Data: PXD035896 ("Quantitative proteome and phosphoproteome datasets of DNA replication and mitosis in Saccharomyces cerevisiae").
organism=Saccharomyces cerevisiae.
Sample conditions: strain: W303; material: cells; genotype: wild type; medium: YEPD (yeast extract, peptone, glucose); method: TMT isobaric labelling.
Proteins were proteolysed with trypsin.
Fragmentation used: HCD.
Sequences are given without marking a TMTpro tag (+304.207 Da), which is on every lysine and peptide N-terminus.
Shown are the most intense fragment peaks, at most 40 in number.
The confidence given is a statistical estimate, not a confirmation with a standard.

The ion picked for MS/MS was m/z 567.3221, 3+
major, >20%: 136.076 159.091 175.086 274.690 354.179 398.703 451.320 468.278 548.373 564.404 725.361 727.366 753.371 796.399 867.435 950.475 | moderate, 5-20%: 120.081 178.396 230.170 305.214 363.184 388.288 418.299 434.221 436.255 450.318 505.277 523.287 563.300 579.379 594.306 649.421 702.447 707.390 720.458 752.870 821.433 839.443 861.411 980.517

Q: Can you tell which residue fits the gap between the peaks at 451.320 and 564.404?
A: The spacing of 113.084 matches leucine or isoleucine (L/I), whose residue mass is 113.084.

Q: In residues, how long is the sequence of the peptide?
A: The peptide is 9 residues long.

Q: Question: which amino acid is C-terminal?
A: Residue: lysine (K).

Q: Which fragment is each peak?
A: y1 +K at 451.320, y2 +I at 564.404, b3 +SDS at 594.306, b4 +L at 707.390, b5 +N at 821.433, b6 +E at 950.475, W immonium at 159.091, whole tag at 305.214

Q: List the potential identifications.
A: SDSLNEWIK (confident, 99%)

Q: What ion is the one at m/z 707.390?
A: What appears at m/z 707.390 is b4, namely the first 4 residues (SDSL), charge 1+.

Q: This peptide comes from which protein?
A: 26S proteasome regulatory subunit RPN7 (RPN7, Q06103), residues 85 to 93.

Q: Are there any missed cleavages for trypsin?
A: No missed sites.

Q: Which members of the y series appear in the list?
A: y1 and y2.